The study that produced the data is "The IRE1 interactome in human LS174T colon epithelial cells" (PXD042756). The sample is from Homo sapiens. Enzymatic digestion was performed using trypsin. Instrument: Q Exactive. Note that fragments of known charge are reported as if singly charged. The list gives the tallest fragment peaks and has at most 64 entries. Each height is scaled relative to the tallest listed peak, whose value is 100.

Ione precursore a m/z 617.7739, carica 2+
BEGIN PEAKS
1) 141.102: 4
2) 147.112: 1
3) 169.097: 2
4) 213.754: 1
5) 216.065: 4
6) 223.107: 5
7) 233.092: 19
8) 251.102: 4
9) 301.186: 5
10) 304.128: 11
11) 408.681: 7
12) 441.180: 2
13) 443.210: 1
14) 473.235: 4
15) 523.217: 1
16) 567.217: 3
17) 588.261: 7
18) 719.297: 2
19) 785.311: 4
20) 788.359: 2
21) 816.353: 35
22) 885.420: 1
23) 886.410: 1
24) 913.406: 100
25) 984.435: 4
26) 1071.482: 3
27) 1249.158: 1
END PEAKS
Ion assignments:
147.112,y(1)
301.186,y(3)
473.235,y(5)
588.261,y(6)
719.297,y(7)
816.353,y(8)
408.681,y(8)^2+
913.406,y(9)
984.435,y(10)
1071.482,y(11)
251.102,b(2)
233.092,b(2)-18
304.128,b(3)-18
223.107,a(2)
141.102,internal-AP-28
169.097,internal-AP
441.180,internal-PPMD
Peptide matches:
1) YSAPPMDGS[Formyl]PGK - strong, 90%
Formula: C53H79N13O19S
Monoisotopic mass: 1233.5336 Da
Mass error: -0.3 ppm
Explained intensity: 91%
Backbone bonds with an ion: 9 of 11
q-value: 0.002
From protein: Serine/threonine-protein kinase/endoribonuclease IRE2 (ERN2, Q76MJ5)
Residues whose order the peaks leave open: G8-S9, P10-G11